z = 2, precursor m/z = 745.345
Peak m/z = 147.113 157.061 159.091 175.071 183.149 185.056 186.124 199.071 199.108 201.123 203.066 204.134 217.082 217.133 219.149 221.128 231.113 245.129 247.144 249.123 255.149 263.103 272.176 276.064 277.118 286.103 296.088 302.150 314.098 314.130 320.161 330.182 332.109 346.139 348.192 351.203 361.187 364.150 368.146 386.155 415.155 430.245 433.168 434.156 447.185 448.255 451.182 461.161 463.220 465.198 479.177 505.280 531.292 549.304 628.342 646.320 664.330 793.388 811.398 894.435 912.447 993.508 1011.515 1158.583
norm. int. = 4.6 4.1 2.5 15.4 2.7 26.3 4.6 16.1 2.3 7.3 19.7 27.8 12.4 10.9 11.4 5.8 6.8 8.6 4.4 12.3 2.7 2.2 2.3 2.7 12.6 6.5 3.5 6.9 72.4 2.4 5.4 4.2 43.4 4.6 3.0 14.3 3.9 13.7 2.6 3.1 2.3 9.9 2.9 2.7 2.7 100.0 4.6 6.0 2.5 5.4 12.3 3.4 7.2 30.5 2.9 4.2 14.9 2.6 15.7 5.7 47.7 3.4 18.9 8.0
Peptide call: DSEFVTFDTPFGK
Estimated confidence: very strong
Alternative assignments: none in contention
Modified residues: none
Chemical formula: C69H96N14O23
Calculated mass: 1488.6773 Da
Protein's organism: Equus caballus
Neutral mass: 1488.675 Da
Residues whose order the peaks leave open: D1-S2
Matched peaks:
y(4): 448.255
b(3)-H2O: 314.098
y(8): 912.447
b(3): 332.109
y(5): 549.304
y(2): 204.134
b(2)-H2O: 185.056
b(2): 203.066
y(9): 1011.515
SE-H2O internal: 199.071
y(7): 811.398
a(2): 175.071
y(6): 664.330
y(3): 351.203
SEF internal: 364.150
EF internal: 277.118
SE internal: 217.082
b(4): 479.177
TF internal: 249.123
FV-CO internal: 219.149
PF-CO internal: 217.133
y(4)-H2O: 430.245
PF internal: 245.129
y(10): 1158.583
VT internal: 201.123
y(5)-H2O: 531.292
PFG internal: 302.150
TF-H2O internal: 231.113
TF-CO internal: 221.128
y(8)-H2O: 894.435
TFDT internal: 465.198
a(4): 451.182
SEF-H2O internal: 346.139
y(1): 147.113
y(2)-H2O: 186.124
FV internal: 247.144
FVT-H2O internal: 330.182
y(6)-H2O: 646.320
y(9)-H2O: 993.508
FVT internal: 348.192
y(7)-H2O: 793.388
SEFV internal: 463.220
TP internal: 199.108
FD internal: 263.103

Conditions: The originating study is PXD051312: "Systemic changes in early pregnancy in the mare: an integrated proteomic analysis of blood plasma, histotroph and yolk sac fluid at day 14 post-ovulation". This one is from Equus caballus. Plasma lysed in Na2CO3 with inhibitors, sonicated, urea/thiourea denatured, reduced (DTT), alkylated (iodoacetamide), Lys-C/trypsin digested, lipids precipitated with formic acid, desalted; processed in batches of 12; LC-MS/MS on Orbitrap (Exactive Plus / Exploris 480). The digest was prepared with trypsin. Acquired with HCD fragmentation.